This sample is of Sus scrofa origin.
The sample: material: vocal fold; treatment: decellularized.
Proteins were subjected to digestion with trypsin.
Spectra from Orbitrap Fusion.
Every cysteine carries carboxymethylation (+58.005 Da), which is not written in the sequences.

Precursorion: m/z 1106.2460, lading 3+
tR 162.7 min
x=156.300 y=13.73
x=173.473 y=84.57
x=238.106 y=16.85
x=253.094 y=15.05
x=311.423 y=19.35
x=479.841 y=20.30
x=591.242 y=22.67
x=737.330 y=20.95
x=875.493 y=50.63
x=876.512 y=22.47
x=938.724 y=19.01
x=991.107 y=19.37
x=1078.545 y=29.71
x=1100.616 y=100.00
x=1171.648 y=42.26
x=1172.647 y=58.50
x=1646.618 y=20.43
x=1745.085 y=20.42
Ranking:
#1 DAFQEVFGLAVVIGEAGQSNIAPQPVGYAAGLK - 0.60
Fragment ions: b5+ = 591.242 | y9+ = 875.493 | y11+ = 1100.616 | y12+ = 1171.648 | y12+ isotope = 1172.647